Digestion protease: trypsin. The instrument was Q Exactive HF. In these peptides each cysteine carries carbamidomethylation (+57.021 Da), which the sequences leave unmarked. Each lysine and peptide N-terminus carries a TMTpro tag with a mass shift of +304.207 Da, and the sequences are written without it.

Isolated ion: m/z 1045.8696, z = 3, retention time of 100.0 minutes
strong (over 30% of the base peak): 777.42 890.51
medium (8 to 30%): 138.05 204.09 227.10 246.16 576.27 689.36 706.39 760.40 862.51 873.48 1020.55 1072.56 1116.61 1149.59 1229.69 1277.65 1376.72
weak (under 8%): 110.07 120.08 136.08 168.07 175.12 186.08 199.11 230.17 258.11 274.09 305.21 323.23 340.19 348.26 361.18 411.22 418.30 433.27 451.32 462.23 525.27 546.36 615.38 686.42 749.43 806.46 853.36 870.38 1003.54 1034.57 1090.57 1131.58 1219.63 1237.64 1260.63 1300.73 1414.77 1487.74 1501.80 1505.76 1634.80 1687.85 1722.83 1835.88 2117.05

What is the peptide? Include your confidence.
QLCAIPEIANSEEVQEFLALNTDAR [0.99]

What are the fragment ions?
120.08: imm. F | 175.12: y1 | 199.11: internal PE-CO | 227.10: internal PE | 246.16: y2 | 258.11: internal QE | 305.21: tag ion | 340.19: internal IPE | 361.18: y3 | 411.22: internal AIPE | 433.27: b1 | 462.23: y4 | 525.27: internal PEIAN | 546.36: b2 | 576.27: y5 | 689.36: y6 | 706.39: b3 | 749.43: a4 | 760.40: y7 | 777.42: b4 | 862.51: a5 | 873.48: y8 | 890.51: b5 | 1020.55: y9 | 1116.61: b7 | 1131.58: y10-H2O | 1149.59: y10 | 1229.69: b8 | 1260.63: y11-NH3 | 1277.65: y11 | 1300.73: b9 | 1376.72: y12 | 1414.77: b10 | 1487.74: y13-H2O | 1501.80: b11 | 1505.76: y13 | 1634.80: y14 | 1835.88: y16

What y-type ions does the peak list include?
y1, y2, y3, y4, y5, y6, y7, y8, y9, y10, y11, y12, y13, y14 and y16.

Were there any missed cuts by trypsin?
No missed sites.

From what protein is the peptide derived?
Sorting nexin 19 (Snx19, D3ZXB9), residues 644 to 668.

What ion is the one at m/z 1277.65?
m/z 1277.65: y11, the last 11 residues (QEFLALNTDAR), charge 1+.